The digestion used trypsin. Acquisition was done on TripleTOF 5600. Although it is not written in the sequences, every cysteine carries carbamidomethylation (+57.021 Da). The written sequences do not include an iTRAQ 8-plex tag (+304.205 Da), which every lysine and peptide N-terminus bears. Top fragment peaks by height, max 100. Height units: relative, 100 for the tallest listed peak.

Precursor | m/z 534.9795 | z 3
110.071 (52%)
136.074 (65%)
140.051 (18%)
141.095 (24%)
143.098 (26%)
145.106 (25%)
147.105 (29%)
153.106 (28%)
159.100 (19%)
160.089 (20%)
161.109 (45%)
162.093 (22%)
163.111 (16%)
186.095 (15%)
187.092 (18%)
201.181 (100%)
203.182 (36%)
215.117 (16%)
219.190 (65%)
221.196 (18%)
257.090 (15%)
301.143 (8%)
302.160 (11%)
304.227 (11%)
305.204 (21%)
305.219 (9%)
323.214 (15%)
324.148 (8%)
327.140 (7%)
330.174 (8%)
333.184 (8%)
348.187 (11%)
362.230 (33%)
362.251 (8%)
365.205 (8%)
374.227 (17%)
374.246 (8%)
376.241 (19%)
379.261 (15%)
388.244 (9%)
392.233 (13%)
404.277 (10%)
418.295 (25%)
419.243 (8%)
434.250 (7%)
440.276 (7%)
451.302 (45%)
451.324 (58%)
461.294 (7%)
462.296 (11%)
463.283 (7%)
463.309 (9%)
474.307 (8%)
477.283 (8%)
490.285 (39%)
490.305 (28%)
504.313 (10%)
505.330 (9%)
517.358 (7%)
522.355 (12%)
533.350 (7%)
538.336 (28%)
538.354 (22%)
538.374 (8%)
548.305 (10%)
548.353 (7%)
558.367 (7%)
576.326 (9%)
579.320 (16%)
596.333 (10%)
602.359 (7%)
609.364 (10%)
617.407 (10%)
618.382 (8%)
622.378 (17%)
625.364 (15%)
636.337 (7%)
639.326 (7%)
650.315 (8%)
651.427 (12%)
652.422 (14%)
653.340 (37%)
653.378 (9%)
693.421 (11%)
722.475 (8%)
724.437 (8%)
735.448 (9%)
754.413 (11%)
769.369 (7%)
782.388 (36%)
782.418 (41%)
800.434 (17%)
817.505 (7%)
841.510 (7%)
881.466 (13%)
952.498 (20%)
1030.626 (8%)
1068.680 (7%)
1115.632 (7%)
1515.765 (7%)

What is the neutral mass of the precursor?
1601.917 Da, obtained as 3 × (m/z − 1.00728).

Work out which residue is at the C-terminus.
Lysine, symbol K.

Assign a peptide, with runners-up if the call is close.
GQYEVALSK
Probability correct: 0.99
Could also be: none close

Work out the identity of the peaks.
451.324 = y1, 538.354 = y2, 651.427 = y3, 722.475 = y4, 362.230 = b1, 490.285 = b2, 653.340 = b3, 782.388 = b4, 881.466 = b5, 952.498 = b6, 636.337 = b3-NH3, 462.296 = a2, 625.364 = a3, 136.074 = imm(Y)

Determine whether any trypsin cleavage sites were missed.
Zero.